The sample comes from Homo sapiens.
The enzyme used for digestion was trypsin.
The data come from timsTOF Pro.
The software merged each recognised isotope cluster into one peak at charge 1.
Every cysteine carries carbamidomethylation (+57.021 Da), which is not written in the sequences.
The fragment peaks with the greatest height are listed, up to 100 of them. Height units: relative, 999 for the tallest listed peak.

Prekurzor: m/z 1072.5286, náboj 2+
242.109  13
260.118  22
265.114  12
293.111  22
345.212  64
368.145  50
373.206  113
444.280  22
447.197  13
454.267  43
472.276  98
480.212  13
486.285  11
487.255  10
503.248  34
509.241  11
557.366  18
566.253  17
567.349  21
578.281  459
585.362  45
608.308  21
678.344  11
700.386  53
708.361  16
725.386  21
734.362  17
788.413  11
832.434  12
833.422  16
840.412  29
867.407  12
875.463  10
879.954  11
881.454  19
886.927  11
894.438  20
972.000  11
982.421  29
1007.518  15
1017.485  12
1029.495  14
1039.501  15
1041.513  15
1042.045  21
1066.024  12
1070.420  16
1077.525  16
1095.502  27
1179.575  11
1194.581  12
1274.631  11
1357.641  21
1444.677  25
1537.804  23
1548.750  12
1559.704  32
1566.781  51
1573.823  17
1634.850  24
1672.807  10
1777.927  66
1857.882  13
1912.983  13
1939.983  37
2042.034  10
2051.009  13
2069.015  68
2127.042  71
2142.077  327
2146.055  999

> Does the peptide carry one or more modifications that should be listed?
No, none.

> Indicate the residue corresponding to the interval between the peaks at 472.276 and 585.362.
gap=113.086; residue=leucine or isoleucine (L/I); residue mass=113.084

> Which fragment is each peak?
242.109: b3-H2O
345.212: a4
368.145: y3
373.206: b4
444.280: a5
454.267: b5-H2O
472.276: b5
503.248: int(PIYE)
557.366: a6
567.349: b6-H2O
578.281: y5
585.362: b6
700.386: b7
734.362: b15^2
832.434: b17^2
879.954: b18-H2O^2
1029.495: y9
1357.641: y13
1444.677: y14
1548.750: b16-H2O
1559.704: y15
1566.781: b16
1672.807: y16
1939.983: b19
2051.009: b20-H2O
2069.015: b20

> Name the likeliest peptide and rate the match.
TTGIVLDSGDGVTHNVPIYEG, probability 99%

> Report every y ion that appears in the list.
y3, y5, y9, y13, y14, y15 and y16.

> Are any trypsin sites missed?
None.

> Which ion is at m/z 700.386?
The signal at m/z 700.386 corresponds to b7, namely the first 7 residues (TTGIVLD), charge 1+.

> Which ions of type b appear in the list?
b4, b5, b6, b7, b15, b16, b17, b19 and b20.